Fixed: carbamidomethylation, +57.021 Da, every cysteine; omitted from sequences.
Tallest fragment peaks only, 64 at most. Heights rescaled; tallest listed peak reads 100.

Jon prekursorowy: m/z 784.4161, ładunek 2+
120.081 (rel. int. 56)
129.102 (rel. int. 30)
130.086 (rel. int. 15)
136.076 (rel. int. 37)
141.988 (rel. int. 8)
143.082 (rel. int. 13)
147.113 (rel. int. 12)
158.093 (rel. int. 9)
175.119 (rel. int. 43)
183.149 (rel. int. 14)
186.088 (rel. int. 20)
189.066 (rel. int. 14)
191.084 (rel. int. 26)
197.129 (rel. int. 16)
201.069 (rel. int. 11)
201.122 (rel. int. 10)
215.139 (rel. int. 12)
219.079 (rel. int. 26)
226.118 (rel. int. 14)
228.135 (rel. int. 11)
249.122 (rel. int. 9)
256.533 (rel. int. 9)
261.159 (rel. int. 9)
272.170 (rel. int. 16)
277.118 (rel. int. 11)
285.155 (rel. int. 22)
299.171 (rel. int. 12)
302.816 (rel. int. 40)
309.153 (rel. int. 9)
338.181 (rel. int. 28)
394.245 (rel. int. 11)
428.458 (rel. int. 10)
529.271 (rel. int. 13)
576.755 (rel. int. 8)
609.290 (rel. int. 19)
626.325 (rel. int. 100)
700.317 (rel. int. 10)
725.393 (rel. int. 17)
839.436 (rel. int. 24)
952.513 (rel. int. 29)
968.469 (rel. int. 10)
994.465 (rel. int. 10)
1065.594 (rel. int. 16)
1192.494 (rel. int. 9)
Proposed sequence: SMVGQLLNVPPQER
Match probability: 99%
PTMs: none
Molecular formula: C67H114N20O21S
Monoisotopic mass: 1566.8188 Da
Precursor error: -0.7 ppm
Backbone bonds with an ion: 7 of 13
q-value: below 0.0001
Source protein: Dihydropteroate synthase (folP, B4F2B4)
Residues: 222-235
Neutral mass: 1566.818 Da
What each peak is: 626.325 y5, 175.119 y1, 952.513 y8, 191.084 a2, 219.079 b2, 839.436 y7, 285.155 int. VGQ, 725.393 y6, 529.271 y4, 299.171 int. GQL, 201.069 b2-H2O, 158.093 y1-NH3

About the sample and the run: Species in the dataset: Candida albicans and Proteus mirabilis HI4320. The sample: strain: HI4320; medium: KBM cell culture medium; treatment: none (unconditioned medium); time: 5 h. Protein digestion was performed with trypsin. Source instrument: Q Exactive HF.